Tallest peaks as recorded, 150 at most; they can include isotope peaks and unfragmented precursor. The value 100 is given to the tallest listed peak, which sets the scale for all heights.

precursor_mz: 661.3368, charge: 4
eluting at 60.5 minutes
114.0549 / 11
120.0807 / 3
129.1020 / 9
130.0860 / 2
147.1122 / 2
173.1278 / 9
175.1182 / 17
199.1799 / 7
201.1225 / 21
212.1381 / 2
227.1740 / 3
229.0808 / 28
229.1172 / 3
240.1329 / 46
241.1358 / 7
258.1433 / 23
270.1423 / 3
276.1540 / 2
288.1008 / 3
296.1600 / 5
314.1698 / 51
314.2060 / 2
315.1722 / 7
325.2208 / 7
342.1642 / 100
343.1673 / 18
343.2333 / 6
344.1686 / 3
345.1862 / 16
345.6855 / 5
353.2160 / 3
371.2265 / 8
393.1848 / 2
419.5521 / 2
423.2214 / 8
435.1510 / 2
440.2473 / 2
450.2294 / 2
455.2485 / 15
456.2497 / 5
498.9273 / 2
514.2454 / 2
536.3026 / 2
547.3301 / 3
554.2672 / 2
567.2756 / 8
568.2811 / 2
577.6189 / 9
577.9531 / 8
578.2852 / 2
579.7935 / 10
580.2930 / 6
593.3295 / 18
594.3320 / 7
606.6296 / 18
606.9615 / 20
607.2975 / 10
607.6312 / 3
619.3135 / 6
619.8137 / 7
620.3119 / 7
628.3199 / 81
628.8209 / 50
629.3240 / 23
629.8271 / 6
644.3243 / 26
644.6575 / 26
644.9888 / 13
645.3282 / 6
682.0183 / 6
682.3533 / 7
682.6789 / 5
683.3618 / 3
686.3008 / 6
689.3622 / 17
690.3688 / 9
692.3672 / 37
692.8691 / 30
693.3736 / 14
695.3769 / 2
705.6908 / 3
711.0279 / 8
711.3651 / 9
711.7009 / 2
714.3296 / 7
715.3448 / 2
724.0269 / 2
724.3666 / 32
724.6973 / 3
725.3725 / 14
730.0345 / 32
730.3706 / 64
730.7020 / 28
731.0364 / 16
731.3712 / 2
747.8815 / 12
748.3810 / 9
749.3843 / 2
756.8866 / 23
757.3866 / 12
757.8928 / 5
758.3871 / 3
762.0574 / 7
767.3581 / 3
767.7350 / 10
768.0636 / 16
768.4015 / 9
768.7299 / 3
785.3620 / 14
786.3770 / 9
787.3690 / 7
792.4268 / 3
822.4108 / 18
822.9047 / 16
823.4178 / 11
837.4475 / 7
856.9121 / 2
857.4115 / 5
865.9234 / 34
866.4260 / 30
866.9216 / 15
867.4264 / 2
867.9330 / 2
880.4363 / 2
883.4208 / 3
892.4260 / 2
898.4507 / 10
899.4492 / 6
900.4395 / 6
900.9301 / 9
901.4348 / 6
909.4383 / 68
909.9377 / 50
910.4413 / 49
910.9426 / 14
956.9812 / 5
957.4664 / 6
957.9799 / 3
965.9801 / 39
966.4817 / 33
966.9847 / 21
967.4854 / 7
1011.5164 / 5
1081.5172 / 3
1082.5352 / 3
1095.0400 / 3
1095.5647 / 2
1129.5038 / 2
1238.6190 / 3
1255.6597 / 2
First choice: (+42.01)-ADLLGSILSSMEKPPSLGDQETRR (99%)
Calculated monoisotopic mass: 2641.3381 Da | Precursor mass error: -7.6 ppm | Protein: Sperm-associated antigen 7 (SPAG7, O75391) | Species: Homo sapiens | Observed mass: 2641.318 Da | Order not shown by the fragments: P15-D19, Q20-R23
Annotated peaks:
  175.1182 y1
  689.3622 y5
  345.1862 y5++
  579.7935 y10++
  628.3199 y11++
  692.3672 y12++
  756.8866 y13++
  822.4108 y14++
  865.9234 y15++
  577.6189 y15+++
  909.4383 y16++
  606.6296 y16+++
  965.9801 y17++
  644.3243 y17+++
  682.0183 y18+++
  711.0279 y19+++
  730.0345 y20+++
  767.7350 y21+++
  114.0549 b1
  229.0808 b2
  342.1642 b3
  455.2485 b4
  786.3770 y6-H2O
  787.3690 y6-NH3
  957.4664 y8-NH3
  619.3135 y11-H2O++
  747.8815 y13-H2O++
  856.9121 y15-H2O++
  857.4115 y15-NH3++
  900.4395 y16-H2O++
  900.9301 y16-NH3++
  956.9812 y17-H2O++
  314.1698 a3
  173.1278 int. SI-CO
  199.1799 int. LL-CO
  201.1225 int. SI
  227.1740 int. LL
  229.1172 int. DL
  240.1329 int. EK-H2O
  258.1433 int. EK
  314.2060 int. SIL
  371.2265 int. LLGS
  435.1510 int. SSME
  567.2756 int. PPSLGD
  241.1358 int. EK-H2O iso1
  315.1722 a3 iso1
  343.1673 b3 iso1
  344.1686 b3 iso2
  345.6855 y5++ iso1
  456.2497 b4 iso1
  568.2811 int. PPSLGD iso1
  577.9531 y15+++ iso1
  578.2852 y15+++ iso2
  580.2930 y10++ iso1
  606.9615 y16+++ iso1
  607.2975 y16+++ iso2
  607.6312 y16+++ iso3
  619.8137 y11-H2O++ iso1
  620.3119 y11-H2O++ iso2
  628.8209 y11++ iso1
  629.3240 y11++ iso2
  629.8271 y11++ iso3
  644.6575 y17+++ iso1
  644.9888 y17+++ iso2
  645.3282 y17+++ iso3
  682.3533 y18+++ iso1
  690.3688 y5 iso1
  692.8691 y12++ iso1
  693.3736 y12++ iso2
  711.3651 y19+++ iso1
  711.7009 y19+++ iso2
  730.3706 y20+++ iso1
  730.7020 y20+++ iso2
  731.0364 y20+++ iso3
  748.3810 y13-H2O++ iso1
  757.3866 y13++ iso1
  757.8928 y13++ iso2
  768.0636 y21+++ iso1
  768.4015 y21+++ iso2
  768.7299 y21+++ iso3
  866.4260 y15++ iso1
  866.9216 y15++ iso2
  867.4264 y15++ iso3
  901.4348 y16-NH3++ iso1
  909.9377 y16++ iso1
  910.4413 y16++ iso2
  910.9426 y16++ iso3
  966.4817 y17++ iso1
  966.9847 y17++ iso2
  967.4854 y17++ iso3

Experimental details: Species of origin: Homo sapiens. Protein cleavage by trypsin. Fragmentation technique: HCD.